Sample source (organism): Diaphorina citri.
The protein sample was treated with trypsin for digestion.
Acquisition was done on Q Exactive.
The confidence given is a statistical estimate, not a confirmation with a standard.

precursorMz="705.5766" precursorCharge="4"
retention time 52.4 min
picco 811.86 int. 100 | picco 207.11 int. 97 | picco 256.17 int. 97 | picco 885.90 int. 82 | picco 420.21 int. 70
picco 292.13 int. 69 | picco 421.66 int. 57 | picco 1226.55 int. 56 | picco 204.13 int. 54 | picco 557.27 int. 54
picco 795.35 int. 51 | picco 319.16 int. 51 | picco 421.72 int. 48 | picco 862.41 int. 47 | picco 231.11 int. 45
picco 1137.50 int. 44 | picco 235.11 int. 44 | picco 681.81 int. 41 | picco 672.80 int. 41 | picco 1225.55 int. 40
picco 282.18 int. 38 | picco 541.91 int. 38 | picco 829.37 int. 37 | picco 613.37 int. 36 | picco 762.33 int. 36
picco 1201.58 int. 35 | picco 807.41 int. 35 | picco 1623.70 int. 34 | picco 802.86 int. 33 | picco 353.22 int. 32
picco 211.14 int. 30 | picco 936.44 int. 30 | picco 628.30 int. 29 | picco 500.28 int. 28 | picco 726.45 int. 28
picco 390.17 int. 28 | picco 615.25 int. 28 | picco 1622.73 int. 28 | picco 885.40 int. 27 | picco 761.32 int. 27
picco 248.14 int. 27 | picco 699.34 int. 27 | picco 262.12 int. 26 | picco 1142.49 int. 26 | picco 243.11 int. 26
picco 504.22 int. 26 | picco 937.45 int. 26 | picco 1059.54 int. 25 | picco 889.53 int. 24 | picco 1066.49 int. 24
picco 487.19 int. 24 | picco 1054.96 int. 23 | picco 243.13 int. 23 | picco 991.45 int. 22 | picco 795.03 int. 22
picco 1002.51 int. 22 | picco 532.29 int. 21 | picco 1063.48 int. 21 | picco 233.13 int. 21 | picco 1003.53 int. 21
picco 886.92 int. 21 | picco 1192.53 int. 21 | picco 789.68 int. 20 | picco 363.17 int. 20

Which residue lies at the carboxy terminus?
That is lysine (K).

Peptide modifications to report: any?
Yes, it carries deamidation on N22.

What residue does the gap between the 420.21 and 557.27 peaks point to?
Gap of 137.06 observed, consistent with residue mass 137.06 for histidine (H).

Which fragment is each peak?
204.13,y2
319.16,y3
420.21,y4
557.27,y5
628.30,y6
699.34,y7
862.41,y8
991.45,y9
1225.55,y11
681.81,y12 2+
1622.73,y14
811.86,y14 2+
885.40,y15 2+
1063.48,y18 2+
256.17,b3
672.80,y12-H2O 2+
802.86,y14-H2O 2+
1054.96,y18-NH3 2+
1192.53,y20-NH3 2+
363.17,int(AYQ)
390.17,int(QFN)
504.22,int(QFNN)
761.32,int(PYHSFE)
1226.55,y11 isotope

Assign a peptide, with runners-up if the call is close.
ALAYQFNNQFPYHSFEYAAHTN[Deamidated]GK
Estimated probability: 98%

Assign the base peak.
The peak at m/z 811.86 is assigned to y14 2+, which represents the last 14 residues (PYHSFEYAAHTNGK), charge 2+.

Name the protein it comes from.
Uncharacterized protein LOC103518490 (LOC103518490, A0A3Q0JG74), residues 787 to 810.